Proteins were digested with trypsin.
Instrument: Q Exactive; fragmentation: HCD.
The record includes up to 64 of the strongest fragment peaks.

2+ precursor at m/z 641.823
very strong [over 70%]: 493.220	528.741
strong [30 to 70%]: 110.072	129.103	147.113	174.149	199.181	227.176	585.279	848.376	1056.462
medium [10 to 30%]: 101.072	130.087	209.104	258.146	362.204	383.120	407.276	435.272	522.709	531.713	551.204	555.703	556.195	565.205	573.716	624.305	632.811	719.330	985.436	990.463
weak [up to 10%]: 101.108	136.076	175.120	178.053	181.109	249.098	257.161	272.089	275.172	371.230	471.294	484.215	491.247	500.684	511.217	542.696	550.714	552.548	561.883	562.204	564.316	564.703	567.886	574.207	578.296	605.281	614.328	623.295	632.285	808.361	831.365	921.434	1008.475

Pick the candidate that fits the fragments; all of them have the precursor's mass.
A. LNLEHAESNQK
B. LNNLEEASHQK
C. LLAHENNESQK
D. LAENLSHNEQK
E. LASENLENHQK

LLAHENNESQK, choice C.

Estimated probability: 99%
Fragment assignments: Imm-Q 101.07; Imm-K 101.11; Imm-H 110.07; y1-H2O 129.10; y1-NH3 130.09; y1 147.11; AH-CO internal 181.11; a2 199.18; AH internal 209.10; b2 227.18; y2-H2O 257.16; y2-NH3 258.15; y2 275.17; y3 362.20; a4 407.28; b4 435.27; y8-H2O^2+ 484.22; y4 491.25; y8^2+ 493.22; y9^2+ 528.74; b5 564.32; y10^2+ 585.28; p-H2O^2+ 632.81; y6 719.33; y7 848.38; b8 921.43; y8 985.44; b9-H2O 990.46; b9 1008.48; y9 1056.46